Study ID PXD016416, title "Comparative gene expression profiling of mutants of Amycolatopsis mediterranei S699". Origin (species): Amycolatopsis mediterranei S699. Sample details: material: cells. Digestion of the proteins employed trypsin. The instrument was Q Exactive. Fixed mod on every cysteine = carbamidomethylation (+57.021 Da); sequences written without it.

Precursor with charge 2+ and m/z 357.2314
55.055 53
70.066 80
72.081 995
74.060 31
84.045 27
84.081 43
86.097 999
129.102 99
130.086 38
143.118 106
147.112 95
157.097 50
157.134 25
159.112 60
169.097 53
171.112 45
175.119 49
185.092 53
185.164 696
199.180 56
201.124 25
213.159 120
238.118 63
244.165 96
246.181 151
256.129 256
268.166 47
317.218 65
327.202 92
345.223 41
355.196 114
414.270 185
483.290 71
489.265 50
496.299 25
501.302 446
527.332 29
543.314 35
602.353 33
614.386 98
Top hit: VISPAVK [99%]
Modifications: none; Calculated mass: 712.4483 Da; Precursor error: -0.1 ppm; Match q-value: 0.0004; Source protein: Ketol-acid reductoisomerase (NADP(+)) (ilvC, A0A9R0NT84); Species: Amycolatopsis mediterranei; Measured neutral mass: 712.448 Da; Residues the ladder does not order: none
Peak annotations:
- 70.066: imm(P)
- 72.081: imm(V)
- 84.081: imm(K-NH3)
- 86.097: imm(L/I)
- 129.102: y1-H2O
- 130.086: y1-NH3
- 143.118: int(AV-CO)
- 147.112: y1
- 157.097: int(SP-CO)
- 169.097: int(PA)
- 171.112: int(AV)
- 185.092: int(SP)
- 185.164: a2
- 201.124: int(IS)
- 213.159: b2
- 238.118: int(SPA-H2O)
- 246.181: y2
- 256.129: int(SPA)
- 268.166: int(PAV)
- 317.218: y3
- 355.196: int(SPAV)
- 414.270: y4
- 483.290: y5-H2O
- 501.302: y5
- 614.386: y6